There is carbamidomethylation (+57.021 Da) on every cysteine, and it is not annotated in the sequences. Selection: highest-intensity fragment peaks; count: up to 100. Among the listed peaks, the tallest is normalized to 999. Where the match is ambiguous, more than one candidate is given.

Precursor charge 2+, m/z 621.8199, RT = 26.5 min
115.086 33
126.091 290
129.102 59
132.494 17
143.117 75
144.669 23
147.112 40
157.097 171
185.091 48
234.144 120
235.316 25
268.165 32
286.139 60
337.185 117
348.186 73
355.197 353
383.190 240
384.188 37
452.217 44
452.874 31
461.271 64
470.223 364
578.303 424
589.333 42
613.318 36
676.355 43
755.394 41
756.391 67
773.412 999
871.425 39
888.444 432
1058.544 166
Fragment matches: 147.11 is y1, 234.14 is y2, 348.19 is y3, 461.27 is y4, 589.33 is y5, 676.36 is y6, 773.41 is y7, 888.44 is y8, 1058.54 is y9, 578.30 is y10(2+), 185.09 is b2, 355.20 is b3, 470.22 is b4, 129.10 is y1-H2O, 756.39 is y7-NH3, 337.19 is b3-H2O, 452.22 is b4-H2O, 157.10 is a2, 268.17 is int. PK[Acetyl], 286.14 is int. K[Acetyl]D, 383.19 is int. PK[Acetyl]D, 126.09 is Imm-K(ac)-NH3, 143.12 is Imm-K(ac)
Sequence: SPK[Acetyl]DPSQLNSK
Reliability: 0.85
Alternative assignments: [Acetyl]-SPKDPSQLNSK (0.15)
The doubt is over which residue is modified.
Modifications: acetylation on K3
Calculated mass: 1241.6252 Da
Error: +0.1 ppm
Source protein: THUMP domain-containing protein 1 (THUMPD1, Q9NXG2)
Precursor neutral mass: 1241.625 Da
Order not shown by the fragments: none

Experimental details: The origin of the sample is Homo sapiens. For digestion, trypsin was used. Fragmentation was done with HCD.